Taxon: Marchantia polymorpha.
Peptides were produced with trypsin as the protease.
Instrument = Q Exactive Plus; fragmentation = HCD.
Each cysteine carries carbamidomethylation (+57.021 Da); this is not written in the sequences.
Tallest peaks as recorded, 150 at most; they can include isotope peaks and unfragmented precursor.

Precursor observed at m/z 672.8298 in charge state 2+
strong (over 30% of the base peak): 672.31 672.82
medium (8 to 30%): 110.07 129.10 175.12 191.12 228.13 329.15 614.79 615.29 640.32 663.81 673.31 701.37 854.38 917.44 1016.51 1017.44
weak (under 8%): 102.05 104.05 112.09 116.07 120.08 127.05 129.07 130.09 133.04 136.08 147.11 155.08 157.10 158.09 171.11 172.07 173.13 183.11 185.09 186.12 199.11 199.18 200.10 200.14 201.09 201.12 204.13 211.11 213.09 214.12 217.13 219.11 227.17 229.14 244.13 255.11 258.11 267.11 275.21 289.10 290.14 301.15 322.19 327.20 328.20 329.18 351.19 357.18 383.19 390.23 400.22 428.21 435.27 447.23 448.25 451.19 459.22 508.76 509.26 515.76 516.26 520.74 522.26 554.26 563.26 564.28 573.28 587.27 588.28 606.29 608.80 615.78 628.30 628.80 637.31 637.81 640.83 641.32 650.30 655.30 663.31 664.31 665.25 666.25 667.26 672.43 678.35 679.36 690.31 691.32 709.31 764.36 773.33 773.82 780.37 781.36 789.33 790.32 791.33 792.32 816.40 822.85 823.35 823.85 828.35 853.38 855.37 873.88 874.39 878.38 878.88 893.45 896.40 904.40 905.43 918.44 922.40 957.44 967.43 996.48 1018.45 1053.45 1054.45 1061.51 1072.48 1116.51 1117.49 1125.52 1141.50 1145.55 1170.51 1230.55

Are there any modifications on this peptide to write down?
No, nothing to report.

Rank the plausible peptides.
AGAEVTDHEIFR
Confidence: confident

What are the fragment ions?
917.44 y7
175.12 y1
1016.51 y8
701.37 y5
329.15 b4
110.07 imm H
200.10 b3
816.40 y6
608.80 y10^2
120.08 imm F
508.76 y8^2
637.31 y11^2
573.28 y9^2
129.07 b2
564.28 y9-H2O^2
459.22 y7^2
301.15 a4
628.80 y11-NH3^2
258.11 int(GAE)
102.05 imm E
435.27 y3
112.09 imm R-NH3
322.19 y2
400.22 a5
628.30 y11-H2O^2
158.09 y1-NH3
1145.55 y9
428.21 b5
509.26 y8^2 isotope
637.81 y11^2 isotope
357.18 int(GAEV)
Likely co-fragmented peptide: INVYYNEASGGR, 2+, precursor 671.83. Ions: b2 228.13, b3 327.20, y5 447.23, y7 690.31, y8 853.38